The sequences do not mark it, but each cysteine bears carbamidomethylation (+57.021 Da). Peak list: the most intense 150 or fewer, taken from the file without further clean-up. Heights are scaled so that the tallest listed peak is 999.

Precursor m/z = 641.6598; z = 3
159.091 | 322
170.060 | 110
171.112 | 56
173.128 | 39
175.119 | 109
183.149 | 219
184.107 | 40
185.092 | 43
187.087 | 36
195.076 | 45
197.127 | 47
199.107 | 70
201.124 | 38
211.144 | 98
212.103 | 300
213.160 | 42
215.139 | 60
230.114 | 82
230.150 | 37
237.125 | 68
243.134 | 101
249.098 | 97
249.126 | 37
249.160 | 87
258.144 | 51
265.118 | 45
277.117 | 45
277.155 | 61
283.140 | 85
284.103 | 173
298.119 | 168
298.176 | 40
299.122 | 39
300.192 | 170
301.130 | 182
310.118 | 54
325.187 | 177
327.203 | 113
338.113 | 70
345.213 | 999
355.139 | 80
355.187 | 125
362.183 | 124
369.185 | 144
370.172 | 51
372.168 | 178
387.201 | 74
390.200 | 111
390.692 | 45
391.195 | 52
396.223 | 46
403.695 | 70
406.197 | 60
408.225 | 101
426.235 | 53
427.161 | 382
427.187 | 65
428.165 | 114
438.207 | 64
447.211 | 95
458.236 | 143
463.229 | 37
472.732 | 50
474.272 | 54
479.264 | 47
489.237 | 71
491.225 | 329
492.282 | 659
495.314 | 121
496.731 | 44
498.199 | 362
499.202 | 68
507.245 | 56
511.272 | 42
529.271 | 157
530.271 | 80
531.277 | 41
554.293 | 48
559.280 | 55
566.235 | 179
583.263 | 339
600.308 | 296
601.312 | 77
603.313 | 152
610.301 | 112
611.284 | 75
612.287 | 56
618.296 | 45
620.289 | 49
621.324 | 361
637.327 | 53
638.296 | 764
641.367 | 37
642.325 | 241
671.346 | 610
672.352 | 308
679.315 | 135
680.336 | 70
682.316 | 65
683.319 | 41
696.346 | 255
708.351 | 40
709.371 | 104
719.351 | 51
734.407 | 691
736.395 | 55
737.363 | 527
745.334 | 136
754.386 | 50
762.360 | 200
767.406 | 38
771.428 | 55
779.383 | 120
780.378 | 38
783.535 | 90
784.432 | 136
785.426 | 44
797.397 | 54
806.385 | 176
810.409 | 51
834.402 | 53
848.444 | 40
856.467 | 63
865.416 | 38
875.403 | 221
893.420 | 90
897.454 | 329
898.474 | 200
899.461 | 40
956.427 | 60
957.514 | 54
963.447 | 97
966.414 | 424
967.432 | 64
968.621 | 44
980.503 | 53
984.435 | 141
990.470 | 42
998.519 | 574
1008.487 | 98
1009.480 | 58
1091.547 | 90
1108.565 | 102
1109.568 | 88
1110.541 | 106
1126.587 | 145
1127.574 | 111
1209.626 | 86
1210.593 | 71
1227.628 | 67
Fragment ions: y3 = 345.213, y4 = 492.282, y5 = 621.324, y6 = 734.407, y8 = 998.519, y9 = 1126.587, y10 = 1227.628, b2 = 301.130, b3 = 372.168, b5 = 583.263, b6 = 696.346, b7 = 797.397, y2-18 = 230.150, y3-18 = 327.203, y4-18 = 474.272, y5-18 = 603.313, y8-18 = 980.503, y9-18 = 1108.565, y10-18 = 1209.626, y10-17 = 1210.593, y13-18(2+) = 767.406, b2-17 = 284.103, b3-17 = 355.139, b5-17 = 566.235, b6-17 = 679.315, b7-18 = 779.383, b9-18 = 1008.487, internal NAP = 283.140, internal PNL = 325.187, internal LEF = 390.200, internal APNL = 396.223, internal YLE = 406.197, internal PNLT = 426.235, internal TYLE = 507.245, internal PNLTQ = 554.293, W immonium = 159.091, y9-18 iso1 = 1109.568
Proposed sequence: WNAPNLTQTYLEFPTK (prob. 99%)
Modifications: none | Molecular formula: C90H131N21O26 | Calculated monoisotopic mass: 1921.9574 Da | Mass error: +0.1 ppm | Bonds covered: 10 of 15 | Measured neutral mass: 1921.958 Da | Residues whose order the peaks leave open: W1-N2, P4-N5, T9-Y10, P14-K16

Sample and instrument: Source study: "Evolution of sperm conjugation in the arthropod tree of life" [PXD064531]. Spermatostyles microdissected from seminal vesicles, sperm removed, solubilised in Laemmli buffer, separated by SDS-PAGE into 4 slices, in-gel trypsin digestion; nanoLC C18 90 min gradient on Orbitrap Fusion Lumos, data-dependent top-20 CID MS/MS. Conditions of this sample: organism: Cuerna striata; material: spermatostyles (pooled from several males); extract: SDS-PAGE gel slice, in-gel tryptic digest; fraction: gel slice 4. Digestion was done with trypsin. Instrument used: Orbitrap Fusion Lumos.